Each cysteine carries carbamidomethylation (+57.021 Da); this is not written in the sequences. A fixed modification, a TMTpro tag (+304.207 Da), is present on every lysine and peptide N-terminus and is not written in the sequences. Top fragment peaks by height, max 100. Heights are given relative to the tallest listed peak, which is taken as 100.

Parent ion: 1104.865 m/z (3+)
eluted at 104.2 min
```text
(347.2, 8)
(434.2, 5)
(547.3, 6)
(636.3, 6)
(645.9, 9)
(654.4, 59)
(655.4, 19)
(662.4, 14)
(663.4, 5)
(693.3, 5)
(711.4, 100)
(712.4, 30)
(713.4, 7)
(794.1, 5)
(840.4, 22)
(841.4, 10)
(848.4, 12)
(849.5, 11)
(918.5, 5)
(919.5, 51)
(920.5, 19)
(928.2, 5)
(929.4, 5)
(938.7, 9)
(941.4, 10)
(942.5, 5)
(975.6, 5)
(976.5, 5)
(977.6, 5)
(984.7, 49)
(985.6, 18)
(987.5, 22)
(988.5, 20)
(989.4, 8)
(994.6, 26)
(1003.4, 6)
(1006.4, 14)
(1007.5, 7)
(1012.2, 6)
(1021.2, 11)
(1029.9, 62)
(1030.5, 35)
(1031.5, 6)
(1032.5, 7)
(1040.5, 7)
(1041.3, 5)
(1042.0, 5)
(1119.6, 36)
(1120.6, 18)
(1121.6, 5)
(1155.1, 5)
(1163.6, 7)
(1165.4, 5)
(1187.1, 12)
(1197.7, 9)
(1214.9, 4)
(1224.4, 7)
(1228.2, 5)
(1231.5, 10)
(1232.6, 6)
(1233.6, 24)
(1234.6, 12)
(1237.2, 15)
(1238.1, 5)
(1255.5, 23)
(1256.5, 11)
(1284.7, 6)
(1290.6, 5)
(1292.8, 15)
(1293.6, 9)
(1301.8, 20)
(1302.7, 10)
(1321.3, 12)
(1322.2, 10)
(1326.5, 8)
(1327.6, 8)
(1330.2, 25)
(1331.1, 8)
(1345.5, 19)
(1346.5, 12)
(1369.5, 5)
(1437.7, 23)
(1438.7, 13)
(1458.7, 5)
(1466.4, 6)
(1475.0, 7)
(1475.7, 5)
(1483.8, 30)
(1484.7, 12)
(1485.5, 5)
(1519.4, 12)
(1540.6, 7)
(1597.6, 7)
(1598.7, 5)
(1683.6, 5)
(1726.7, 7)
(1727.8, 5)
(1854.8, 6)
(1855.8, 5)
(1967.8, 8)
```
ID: ELDWASINGFCEQLNEDFEGPPLATR
Reliability: 99%
Alternative assignments: none in contention
Chemical formula: C140[13C]7H219N35[15N]2O48S
Calculated monoisotopic mass: 3311.5729 Da
Cleavages seen: 21 of 25
Precursor neutral mass: 3311.573 Da
Residues whose order the peaks leave open: E16-D17, P21-L23, T25-R26
Ion assignments: 347.2: y(3) | 434.2: b(1) | 547.3: b(2) | 636.3: y(6)-18 | 645.9: b(9)^2+ | 654.4: y(6) | 655.4: y(6) iso1 | 662.4: b(3) | 663.4: b(3) iso1 | 693.3: y(7)-18 | 711.4: y(7) | 712.4: y(7) iso1 | 794.1: y(14)^2+ | 840.4: y(8) | 841.4: y(8) iso1 | 848.4: b(4) | 919.5: b(5) | 920.5: b(5) iso1 | 929.4: y(16)-18^2+ | 938.7: y(16)^2+ | 984.7: b(14)^2+ | 987.5: y(9) | 1006.4: b(6) | 1007.5: b(6) iso1 | 1040.5: y(18)^2+ | 1119.6: b(7) | 1120.6: b(7) iso1 | 1163.6: b(17)^2+ | 1197.7: y(21)^2+ | 1231.5: y(11) | 1232.6: y(11) iso1 | 1233.6: b(8) | 1234.6: b(8) iso1 | 1237.2: b(18)^2+ | 1290.6: b(9) | 1292.8: b(19)-18^2+ | 1301.8: b(19)^2+ | 1321.3: b(20)-18^2+ | 1330.2: b(20)^2+ | 1345.5: y(12) | 1346.5: y(12) iso1 | 1437.7: b(10) | 1438.7: b(10) iso1 | 1458.7: y(13) | 1483.8: b(23)^2+ | 1519.4: b(24)^2+ | 1597.6: b(11) | 1598.7: b(11) iso1 | 1726.7: b(12) | 1727.8: b(12) iso1 | 1854.8: b(13) | 1855.8: b(13) iso1 | 1967.8: b(14)

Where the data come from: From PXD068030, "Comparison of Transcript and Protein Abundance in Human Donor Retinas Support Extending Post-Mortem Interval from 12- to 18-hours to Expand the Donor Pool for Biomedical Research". The sample originates from Homo sapiens. The sample: material: retina (macular punch inferior to fovea); mixed in multiplex: post-mortem interval 12 h and 18 h, 7 donors; fraction: high pH fraction 24% acetonitrile. Proteolysis was carried out with trypsin. Instrument = Orbitrap Eclipse; fragmentation = CID. Fragment masses are of low resolution, good to about 0.5 m/z.